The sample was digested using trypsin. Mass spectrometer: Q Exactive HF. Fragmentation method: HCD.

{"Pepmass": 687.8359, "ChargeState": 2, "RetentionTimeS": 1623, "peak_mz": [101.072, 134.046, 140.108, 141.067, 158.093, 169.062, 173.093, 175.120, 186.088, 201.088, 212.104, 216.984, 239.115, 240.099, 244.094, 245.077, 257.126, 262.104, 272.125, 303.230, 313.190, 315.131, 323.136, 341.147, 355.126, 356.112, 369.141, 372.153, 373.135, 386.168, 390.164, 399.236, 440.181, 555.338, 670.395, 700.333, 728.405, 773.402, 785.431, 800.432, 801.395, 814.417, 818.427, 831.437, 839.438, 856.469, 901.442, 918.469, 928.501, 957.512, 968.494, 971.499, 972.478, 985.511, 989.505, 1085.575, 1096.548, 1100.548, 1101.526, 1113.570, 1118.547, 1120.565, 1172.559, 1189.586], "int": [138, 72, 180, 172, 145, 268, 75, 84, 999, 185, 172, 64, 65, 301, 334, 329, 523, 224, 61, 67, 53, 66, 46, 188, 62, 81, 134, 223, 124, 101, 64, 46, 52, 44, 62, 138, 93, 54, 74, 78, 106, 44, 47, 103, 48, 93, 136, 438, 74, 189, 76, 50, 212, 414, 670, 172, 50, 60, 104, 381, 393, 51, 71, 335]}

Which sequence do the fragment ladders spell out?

The precursor has m/z 687.8359 and charge 2+, which gives a neutral mass of 1373.657 Da.

y series (read from the C-terminus; start 19.018, water plus a proton):
y1 134.046: +115.028 = D
y2 262.104: +128.058 = Q
y3 390.164: +128.060 = Q
y? 831.437: +441.273 = residues left unassigned
y? 918.469: +87.032 = S
y? 989.505: +71.036 = A
y? 1118.547: +129.042 = E
y? 1189.586: +71.039 = A
Spacing between the final y ion and MH+: 185.08 = a gap that may be A + N, or G + Q (this step gives no order)

The b ions, taken from the N-terminus, build up from a proton (1.007):
b2 186.088: +185.081 = a gap that may be A + N, or G + Q (this step gives no order)
b3 257.126: +71.038 = A
b4 386.168: +129.042 = E
b? 801.395: +415.227 = residues left unassigned
b? 985.511: +184.116 = a gap that may be A + L/I (this step gives no order)
b? 1113.570: +128.059 = Q
How far from the last b ion to MH+ minus water? 243.08 = a gap that may be D + Q, or E + N, or G + W (this step gives no order)

Given the precursor mass, the b ion at 801.395 and the y ion at 831.437 break bonds that are 257.16 apart: a gap that may be R + T (this step gives no order)

Result: <gap 185.081>AEAS<gap 257.16><gap 184.116>QQD, incomplete where a mass is shown.

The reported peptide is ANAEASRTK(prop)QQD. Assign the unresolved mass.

The gap of 185.081 is AN, calculated 185.080.
The gap of 257.16 is RT, calculated 257.149.
The gap of 184.116 is K(prop), calculated 184.121.
The peptide's calculated mass is 1373.654 Da.

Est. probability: 0.90
Fragment assignments: 101.072 [Q immonium]; 134.046 [y1]; 158.093 [a2]; 169.062 [b2-NH3]; 173.093 [internal AE-CO]; 186.088 [b2]; 201.088 [internal AE]; 239.115 [b3-H2O]; 240.099 [b3-NH3]; 244.094 [y2-H2O]; 245.077 [y2-NH3]; 257.126 [b3]; 262.104 [y2]; 272.125 [internal AEA]; 313.190 [internal K(prop)Q]; 315.131 [internal NAE]; 369.141 [b4-NH3]; 372.153 [y3-H2O]; 373.135 [y3-NH3]; 386.168 [b4]; 390.164 [y3]; 440.181 [b5-NH3]; 801.395 [b8]; 831.437 [y6]; 901.442 [y7-NH3]; 918.469 [y7]; 957.512 [a9]; 971.499 [y8-H2O]; 972.478 [y8-NH3]; 985.511 [b9]; 989.505 [y8]; 1085.575 [a10]; 1096.548 [b10-NH3]; 1100.548 [y9-H2O]; 1101.526 [y9-NH3]; 1113.570 [b10]; 1118.547 [y9]; 1172.559 [y10-NH3]; 1189.586 [y10]